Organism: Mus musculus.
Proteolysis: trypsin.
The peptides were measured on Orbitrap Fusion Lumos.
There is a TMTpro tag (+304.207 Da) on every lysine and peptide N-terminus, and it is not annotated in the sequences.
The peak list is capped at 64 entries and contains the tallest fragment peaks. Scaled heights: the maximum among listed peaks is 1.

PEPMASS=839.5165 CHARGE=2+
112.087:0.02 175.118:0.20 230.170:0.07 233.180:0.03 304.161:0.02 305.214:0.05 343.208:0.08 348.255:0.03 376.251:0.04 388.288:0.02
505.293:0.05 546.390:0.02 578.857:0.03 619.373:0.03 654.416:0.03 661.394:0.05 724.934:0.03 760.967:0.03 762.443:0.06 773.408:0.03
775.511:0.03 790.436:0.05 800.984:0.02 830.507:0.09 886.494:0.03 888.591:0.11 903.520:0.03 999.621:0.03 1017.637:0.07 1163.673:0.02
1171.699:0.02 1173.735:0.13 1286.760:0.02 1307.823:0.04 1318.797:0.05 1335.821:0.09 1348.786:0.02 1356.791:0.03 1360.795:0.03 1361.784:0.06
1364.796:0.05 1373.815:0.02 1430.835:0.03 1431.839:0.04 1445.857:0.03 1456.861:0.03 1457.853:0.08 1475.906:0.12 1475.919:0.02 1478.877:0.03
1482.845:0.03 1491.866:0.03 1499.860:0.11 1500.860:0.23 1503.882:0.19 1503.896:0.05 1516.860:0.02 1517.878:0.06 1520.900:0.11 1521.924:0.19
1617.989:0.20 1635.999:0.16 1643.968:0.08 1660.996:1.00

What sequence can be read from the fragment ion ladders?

The precursor is at m/z 839.5165, its charge is 2+, and its neutral mass is 1677.018 Da.

The y-ion series, read from the C-terminus, with a start of 19.018 (water plus a proton):
y1 175.118: +156.100 = R
y3 343.208: +168.090 = possibly A + P (order not shown)
y4 775.511: +432.303 = K(+304.21)
y5 888.591: +113.080 = L/I
y6 1017.637: +129.046 = E
y7 1173.735: +156.098 = R
Delta (MH+ - last y): 504.29 = possibly A + E, after taking off the terminal +304.21 (order not shown)

b series, read from the N-terminus, beginning at a proton (1.007):
b1 376.251: +375.244 = A with the terminal +304.21
b2 505.293: +129.042 = E
b3 661.394: +156.101 = R
b4 790.436: +129.042 = E
b5 903.520: +113.084 = L/I
b6 1335.821: +432.301 = K(+304.21)
Interval from the last b ion to the full peptide (MH+ less H2O): 324.19 = a stretch that the mass alone does not identify

Partial sequence: AERELK<gap 168.090>R. L is written for L/I.

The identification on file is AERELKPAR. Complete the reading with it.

- PA: calculated 168.090, observed 168.090
Peptide mass: 1677.018 Da (calculated).

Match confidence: almost certain
Identified fragments:
175.118,y1
343.208,y3
775.511,y4
888.591,y5
1017.637,y6
1173.735,y7
376.251,b1
505.293,b2
661.394,b3
790.436,b4
903.520,b5
1335.821,b6
999.621,y6-H2O
578.857,y7-NH3++
773.408,b4-NH3
886.494,b5-NH3
1318.797,b6-NH3
348.255,a1
762.443,a4
1307.823,a6
830.507,parent-H2O++
112.087,imm. R-NH3
305.214,tag ion